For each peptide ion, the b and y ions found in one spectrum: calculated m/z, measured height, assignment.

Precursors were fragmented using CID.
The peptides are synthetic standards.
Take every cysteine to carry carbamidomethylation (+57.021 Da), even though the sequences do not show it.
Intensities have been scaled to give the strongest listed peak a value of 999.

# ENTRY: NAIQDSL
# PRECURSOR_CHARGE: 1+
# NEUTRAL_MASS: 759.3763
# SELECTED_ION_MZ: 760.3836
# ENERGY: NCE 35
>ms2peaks
• 299.1714 -> 569 <b3>
• 334.1609 -> 20 <y3>
• 427.2299 -> 330 <b4>
• 462.2195 -> 979 <y4>
• 542.2569 -> 549 <b5>
• 575.3035 -> 490 <y5>
• 629.2889 -> 999 <b6>
• 646.3406 -> 50 <y6>
$$$$

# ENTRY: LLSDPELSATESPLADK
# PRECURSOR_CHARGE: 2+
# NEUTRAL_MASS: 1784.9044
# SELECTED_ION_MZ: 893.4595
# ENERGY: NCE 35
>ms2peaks
• 333.1768 -> 97 <y3>
• 429.2344 -> 177 <b4>
• 430.7216 -> 32 <y8++>
• 466.2402 -> 97 <y9++>
• 526.2871 -> 48 <b5>
• 543.3137 -> 370 <y5>
• 566.2982 -> 48 <y11++>
• 630.3457 -> 451 <y6>
• 655.3297 -> 113 <b6>
• 679.3459 -> 999 <y13++>
• 736.8594 -> 97 <y14++>
• 759.3883 -> 274 <y7>
• 768.4138 -> 387 <b7>
• 780.3754 -> 322 <y15++>
• 836.9174 -> 193 <y16++>
• 855.4458 -> 306 <b8>
• 860.4360 -> 758 <y8>
• 926.4829 -> 387 <b9>
• 931.4731 -> 564 <y9>
• 1018.5051 -> 902 <y10>
• 1027.5306 -> 64 <b10>
• 1131.5892 -> 274 <y11>
• 1156.5732 -> 258 <b11>
• 1243.6052 -> 274 <b12>
• 1260.6318 -> 32 <y12>
• 1340.6580 -> 32 <b13>
• 1357.6846 -> 790 <y13>
• 1453.7421 -> 81 <b14>
• 1472.7115 -> 81 <y14>
• 1524.7792 -> 113 <b15>
• 1559.7435 -> 177 <y15>
• 1639.8062 -> 64 <b16>
$$$$

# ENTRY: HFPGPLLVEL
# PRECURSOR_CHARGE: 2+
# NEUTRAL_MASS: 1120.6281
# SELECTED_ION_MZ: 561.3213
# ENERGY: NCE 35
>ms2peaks
• 261.1445 -> 140 <y2>
• 285.1346 -> 30 <b2>
• 360.2129 -> 120 <y3>
• 382.1874 -> 90 <b3>
• 431.2527 -> 380 <b8++>
• 439.2088 -> 60 <b4>
• 473.2970 -> 50 <y4>
• 495.7740 -> 999 <b9++>
• 536.2616 -> 10 <b5>
• 649.3456 -> 70 <b6>
• 683.4338 -> 20 <y6>
• 762.4297 -> 260 <b7>
• 837.5081 -> 20 <y8>
• 861.4981 -> 539 <b8>
• 990.5407 -> 100 <b9>
$$$$

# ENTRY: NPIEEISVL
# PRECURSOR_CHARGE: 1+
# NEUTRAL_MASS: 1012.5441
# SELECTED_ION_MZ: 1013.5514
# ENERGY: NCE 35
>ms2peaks
• 454.2296 -> 61 <b4>
• 583.2722 -> 363 <b5>
• 696.3563 -> 999 <b6>
• 783.3883 -> 424 <b7>
• 882.4567 -> 939 <b8>
• 899.5084 -> 30 <y8>
$$$$